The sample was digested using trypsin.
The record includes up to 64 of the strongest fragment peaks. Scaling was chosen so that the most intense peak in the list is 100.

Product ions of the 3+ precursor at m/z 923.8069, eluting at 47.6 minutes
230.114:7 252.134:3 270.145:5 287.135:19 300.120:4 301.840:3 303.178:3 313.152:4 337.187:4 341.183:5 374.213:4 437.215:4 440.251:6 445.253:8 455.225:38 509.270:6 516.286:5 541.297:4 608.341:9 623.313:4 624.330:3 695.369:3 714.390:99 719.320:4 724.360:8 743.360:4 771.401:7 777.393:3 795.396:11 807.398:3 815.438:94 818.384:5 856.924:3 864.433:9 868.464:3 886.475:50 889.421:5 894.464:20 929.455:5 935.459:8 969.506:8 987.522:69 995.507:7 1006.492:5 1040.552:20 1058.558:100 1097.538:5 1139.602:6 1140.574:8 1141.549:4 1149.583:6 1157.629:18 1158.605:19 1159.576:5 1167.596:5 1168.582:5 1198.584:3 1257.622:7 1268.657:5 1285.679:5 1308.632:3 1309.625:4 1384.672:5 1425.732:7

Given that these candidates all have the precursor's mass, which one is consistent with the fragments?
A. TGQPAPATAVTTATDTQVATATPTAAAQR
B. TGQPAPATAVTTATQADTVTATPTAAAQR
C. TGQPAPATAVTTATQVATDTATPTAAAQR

A

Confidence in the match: 0.99
Ion assignments:
ion	m/z
y2	303.178
y3	374.213
y4	445.253
y5	516.286
y7	714.390
y8	815.438
y9	886.475
y10	987.522
y11	1058.558
y12	1157.629
y13	1285.679
b3	287.135
b5	455.225
b7	623.313
b8	724.360
b9	795.396
b10	894.464
b11	995.507
b13	1167.596
b14	1268.657
y9-H2O	868.464
y10-H2O	969.506
y11-H2O	1040.552
y12-H2O	1139.602
y19-H2O^2	929.455
b5-H2O	437.215
b9-H2O	777.393
b13-H2O	1149.583
internal TQ	230.114
internal PAT-H2O	252.134
internal PAT	270.145
internal PAPA	337.187
internal APAT	341.183
internal PATAV	440.251
internal PAPATA	509.270
internal PATAVT	541.297